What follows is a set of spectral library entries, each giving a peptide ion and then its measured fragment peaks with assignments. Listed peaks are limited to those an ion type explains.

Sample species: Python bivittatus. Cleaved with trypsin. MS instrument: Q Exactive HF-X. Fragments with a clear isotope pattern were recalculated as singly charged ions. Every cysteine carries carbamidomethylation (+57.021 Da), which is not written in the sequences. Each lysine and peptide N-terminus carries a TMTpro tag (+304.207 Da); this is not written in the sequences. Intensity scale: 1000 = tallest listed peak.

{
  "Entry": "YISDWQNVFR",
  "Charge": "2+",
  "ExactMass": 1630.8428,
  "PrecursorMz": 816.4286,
  "MZ": [120.081,136.076,158.092,159.092,175.119,305.161,305.214,322.187,421.256,429.188,440.283,468.278,518.273,528.257,535.299,553.367,581.362,663.359,668.394,783.421,807.423,832.411,849.437,964.464,969.500,1051.496,1097.558,1164.580,1211.599,1310.670,1631.849],
  "RelativeIntensity": [51,34,24,86,139,50,85,29,24,12,63,147,34,13,23,12,67,18,34,246,20,22,602,25,66,84,30,116,62,21,1000],
  "label": ["imm(F)","imm(Y)","y1-NH3","imm(W)","y1","y2-NH3","tag ion","y2","y3","internal WQN","a1","b1","y4-NH3","internal WQNV","y4","a2","b2","y5","b3","b4","prec-H2O++","y6-NH3","y6","y7","b5","y8","b6","y9","b7","b8","prec"]
}
Est. probability: 99%

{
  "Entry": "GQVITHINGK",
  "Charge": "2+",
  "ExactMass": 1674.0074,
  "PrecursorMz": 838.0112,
  "MZ": [110.072,305.214,362.235,451.320,462.299,490.294,508.341,561.368,589.363,605.357,622.384,674.451,702.447,735.468,785.484,803.495,829.006,872.527,912.559,922.542,940.553,956.550,973.575,1025.644,1053.637,1086.659,1167.681,1185.727,1224.703,1675.014],
  "RelativeIntensity": [11,34,40,36,22,105,91,47,165,17,186,22,168,114,28,128,27,133,45,44,148,11,146,18,83,66,59,30,20,1000],
  "label": ["imm(H)","tag ion","b1","y1","a2","b2","y2","a3","b3","y3-NH3","y3","a4","b4","y4","b5-H2O","b5","prec-H2O++","y5","a6","b6-H2O","b6","y6-NH3","y6","a7","b7","y7","b8","y8","b9","prec"]
}
Est. probability: 99%

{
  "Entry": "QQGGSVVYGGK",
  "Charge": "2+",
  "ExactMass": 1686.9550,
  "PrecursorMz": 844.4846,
  "MZ": [305.214,405.278,433.273,451.320,508.341,533.337,561.332,565.363,618.353,675.375,728.426,734.411,762.406,827.494,833.480,835.474,861.475,926.562,932.550,960.543,1013.593,1070.615,1095.617,1123.608,1127.638,1180.628,1237.648,1238.670,1255.696,1687.961],
  "RelativeIntensity": [73,33,150,55,60,15,73,153,31,30,198,13,88,111,35,36,132,33,12,190,26,27,12,84,68,28,17,29,57,1000],
  "label": ["tag ion","a1","b1","y1","y2","a2","b2","y3","b3","b4","y4","a5","b5","y5","a6","prec-H2O++","b6","y6","a7","b7","y7","y8","a8","b8","y9","b9","b10","y10-NH3","y10","prec"]
}
Est. probability: 99%

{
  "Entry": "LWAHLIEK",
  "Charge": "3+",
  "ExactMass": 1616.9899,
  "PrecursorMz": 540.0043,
  "MZ": [110.072,159.092,181.108,209.103,223.155,251.150,305.214,322.187,390.304,395.183,418.299,451.320,562.352,576.384,580.363,604.378,647.420,675.415,693.447,784.479,806.531,812.474,897.563,925.557,943.589,1617.996],
  "RelativeIntensity": [1000,29,20,19,34,47,58,14,39,11,156,213,47,31,295,236,58,880,312,281,139,534,36,104,43,23],
  "label": ["imm(H)","imm(W)","internal AH-CO","internal AH","internal HL-CO","internal HL","tag ion","internal AHL","a1","internal WAH","b1","y1","y2-H2O","a2","y2","b2","a3","b3","y3","a4","y4","b4","a5","b5","y5","prec"]
}
Est. probability: 99%

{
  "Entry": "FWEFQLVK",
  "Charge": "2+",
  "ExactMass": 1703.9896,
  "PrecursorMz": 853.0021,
  "MZ": [120.081,159.092,305.215,316.130,424.288,451.320,452.283,463.198,550.389,591.257,610.368,638.362,663.472,739.410,767.405,774.507,791.533,844.490,886.478,914.474,938.600,1014.539,1042.531,1067.643,1127.616,1155.616,1253.724,1254.682,1704.997],
  "RelativeIntensity": [271,50,356,52,199,1000,544,34,307,32,54,199,200,41,400,36,103,44,79,268,165,49,491,86,41,404,119,277,955],
  "label": ["imm(F)","imm(W)","tag ion","internal WE","a1","y1","b1","internal WEF","y2","internal WEFQ","a2","b2","y3","a3","b3","y4-NH3","y4","prec-NH3++","a4","b4","y5","a5","b5","y6","a6","b6","y7","b7","prec"]
}
Est. probability: 99%

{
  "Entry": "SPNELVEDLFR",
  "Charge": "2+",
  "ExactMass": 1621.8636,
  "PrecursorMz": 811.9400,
  "MZ": [112.087,120.081,158.092,175.119,305.161,305.214,322.187,341.145,344.145,364.251,392.247,435.272,454.230,550.299,603.342,679.341,732.385,778.409,845.469,891.494,944.538,1020.536,1073.579,1117.551,1134.581,1171.590,1188.608,1214.604,1231.633,1301.695,1622.871],
  "RelativeIntensity": [11,66,19,139,32,65,19,19,11,43,185,264,25,77,14,19,80,17,100,59,52,16,18,11,13,10,76,13,219,18,1000],
  "label": ["imm(R-NH3)","imm(F)","y1-NH3","y1","y2-NH3","tag ion","y2","internal PNE","internal VED","a1","b1","y3","internal PNEL","y4","b3","y5","b4","y6","b5","y7","b6","y8","b7","y9-NH3","y9","b8-NH3","b8","y10-NH3","y10","b9","prec"]
}
Est. probability: 99%